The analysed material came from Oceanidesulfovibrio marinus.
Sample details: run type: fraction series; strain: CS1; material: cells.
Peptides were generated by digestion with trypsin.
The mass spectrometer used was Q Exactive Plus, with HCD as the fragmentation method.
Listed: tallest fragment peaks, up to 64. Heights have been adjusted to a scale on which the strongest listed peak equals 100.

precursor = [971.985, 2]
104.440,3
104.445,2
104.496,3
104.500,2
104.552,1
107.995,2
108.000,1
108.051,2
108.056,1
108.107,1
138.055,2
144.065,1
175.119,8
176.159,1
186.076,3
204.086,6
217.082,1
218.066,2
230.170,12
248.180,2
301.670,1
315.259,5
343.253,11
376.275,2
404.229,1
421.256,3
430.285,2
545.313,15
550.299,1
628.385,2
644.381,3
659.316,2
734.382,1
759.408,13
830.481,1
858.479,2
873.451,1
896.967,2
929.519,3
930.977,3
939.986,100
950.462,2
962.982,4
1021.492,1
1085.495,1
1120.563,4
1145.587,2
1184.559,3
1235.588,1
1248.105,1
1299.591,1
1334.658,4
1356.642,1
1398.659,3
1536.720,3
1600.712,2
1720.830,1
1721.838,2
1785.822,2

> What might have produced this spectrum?
(tmt)-ISDVDVASEM(ox)TEFVR
Conf.: 0.99
Alternatives: none

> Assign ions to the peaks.
mz,ion
939.986,precursor-CH4SO^2
545.313,b3
759.408,b5
230.170,whole tag
343.253,b1
175.119,y1
315.259,a1
1120.563,y10-CH4SO
1334.658,y12-CH4SO
962.982,precursor-H2O^2
421.256,y3
1536.720,y14-CH4SO
929.519,b7
644.381,b4
1184.559,y10
1398.659,y12
430.285,b2
858.479,b6
950.462,y8-CH4SO
1600.712,y14
1145.587,b9
1085.495,y9
1021.492,y9-CH4SO
1235.588,y11-CH4SO
830.481,a6
734.382,y6-CH4SO
550.299,y4
404.229,y3-NH3
1299.591,y11

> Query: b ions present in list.
b1, b2, b3, b4, b5, b6, b7 and b9.

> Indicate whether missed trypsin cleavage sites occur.
Zero missed sites.